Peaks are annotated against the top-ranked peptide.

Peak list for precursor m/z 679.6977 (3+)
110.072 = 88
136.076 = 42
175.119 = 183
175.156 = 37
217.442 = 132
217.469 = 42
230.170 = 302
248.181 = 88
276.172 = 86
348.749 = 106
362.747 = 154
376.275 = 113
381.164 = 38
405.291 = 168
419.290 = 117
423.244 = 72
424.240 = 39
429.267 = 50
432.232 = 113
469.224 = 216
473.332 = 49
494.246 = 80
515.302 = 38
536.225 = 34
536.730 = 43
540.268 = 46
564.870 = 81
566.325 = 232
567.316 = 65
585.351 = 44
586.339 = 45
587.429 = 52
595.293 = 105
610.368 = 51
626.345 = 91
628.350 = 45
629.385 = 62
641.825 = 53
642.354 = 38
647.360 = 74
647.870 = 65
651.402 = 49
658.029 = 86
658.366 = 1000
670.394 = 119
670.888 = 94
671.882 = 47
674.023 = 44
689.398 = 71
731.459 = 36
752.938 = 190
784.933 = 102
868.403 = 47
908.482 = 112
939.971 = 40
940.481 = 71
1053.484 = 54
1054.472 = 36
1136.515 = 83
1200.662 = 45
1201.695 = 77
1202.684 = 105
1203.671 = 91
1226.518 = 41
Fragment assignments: y1 +R (175.12) | y3 +YM (469.22) | y7 (868.40) | y9 +GQ (1053.48) | b1 +[TMT6plex]-K[TMT6plex] (587.43) | b2++ +H (362.75) | b3++ +I (419.29) | b6++ +M[Oxidation]GQ (585.35) | b10++ (784.93) | y10-CH4SO (1136.52) | p-CH4SO+++ (658.37) | p-NH3+++ (674.02) | H immonium (110.07) | Y immonium (136.08) | cleaved tag (230.17)
Proposed peptide: [TMT6plex]-K[TMT6plex]HIM[Oxidation]GQNVADYMR, near certain
Mods: a TMT 6/10/11-plex tag on the N-terminus, a TMT 6/10/11-plex tag on K1 and oxidation on M4
Chemical formula: C82[13C]8H147N23[15N]2O24S2
Monoisotopic mass: 2036.0701 Da
Bonds covered: 7 of 12
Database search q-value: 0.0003
Observed mass: 2036.071 Da
Order not fixed by the main ion series: G5-Q6, N7-D10, Y11-M12

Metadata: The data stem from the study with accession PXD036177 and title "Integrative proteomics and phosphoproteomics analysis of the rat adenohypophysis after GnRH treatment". Sample organism: Rattus norvegicus. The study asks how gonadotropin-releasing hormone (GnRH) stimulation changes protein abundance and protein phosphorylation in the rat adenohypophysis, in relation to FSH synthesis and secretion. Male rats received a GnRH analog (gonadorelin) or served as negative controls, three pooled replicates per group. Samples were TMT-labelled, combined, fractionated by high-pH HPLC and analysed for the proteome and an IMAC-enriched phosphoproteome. Conditions of this sample: material: adenohypophysis; multiplexed conditions: negative control and GnRH (gonadorelin) treated. The protein sample was treated with trypsin for digestion. Data were collected with HCD fragmentation on Q Exactive HF.